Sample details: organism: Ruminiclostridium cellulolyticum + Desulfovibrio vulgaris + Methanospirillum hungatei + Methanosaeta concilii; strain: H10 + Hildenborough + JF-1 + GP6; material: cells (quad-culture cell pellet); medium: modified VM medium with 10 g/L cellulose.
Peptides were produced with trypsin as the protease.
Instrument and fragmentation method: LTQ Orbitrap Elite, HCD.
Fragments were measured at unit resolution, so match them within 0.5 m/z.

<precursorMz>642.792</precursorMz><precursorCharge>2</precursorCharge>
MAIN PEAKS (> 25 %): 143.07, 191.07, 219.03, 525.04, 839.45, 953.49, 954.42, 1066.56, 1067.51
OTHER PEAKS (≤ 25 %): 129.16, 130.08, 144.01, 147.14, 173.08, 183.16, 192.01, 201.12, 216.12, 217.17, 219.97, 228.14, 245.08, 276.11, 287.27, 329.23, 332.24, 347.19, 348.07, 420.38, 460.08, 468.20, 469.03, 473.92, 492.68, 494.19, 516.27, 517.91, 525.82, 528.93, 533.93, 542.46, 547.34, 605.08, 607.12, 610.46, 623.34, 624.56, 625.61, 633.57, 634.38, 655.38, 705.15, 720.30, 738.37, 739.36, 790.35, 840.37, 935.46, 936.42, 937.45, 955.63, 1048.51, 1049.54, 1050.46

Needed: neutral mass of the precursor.
Taking the proton mass 1.00728 off the m/z and then multiplying by 2 gives 1283.569 Da.

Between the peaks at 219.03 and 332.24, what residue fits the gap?
Gap of 113.21 observed, consistent with residue mass 113.08 for leucine or isoleucine (L/I).

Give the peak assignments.
y1-H2O = 129.16, y1 = 147.14, a2 = 191.07, b2-H2O = 201.12, b2 = 219.03, y2 = 276.11, y3-H2O = 329.23, b3 = 332.24, y3 = 347.19, y7++ = 420.38, y4 = 494.19, y9++ = 533.93, b5 = 547.34, y5 = 623.34, precursor-H2O++ = 633.57, y6-H2O = 720.30, y6 = 738.37, y6 iso1 = 739.36, y7 = 839.45, y7 iso1 = 840.37, y8-H2O = 935.46, y8-NH3 = 936.42, y8-NH3 iso1 = 937.45, y8 = 953.49, y8 iso1 = 954.42, y9-H2O = 1048.51, y9-NH3 = 1049.54, y9-NH3 iso1 = 1050.46, y9 = 1066.56, y9 iso1 = 1067.51

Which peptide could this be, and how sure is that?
{"SMINTDEFAEK": 0.99}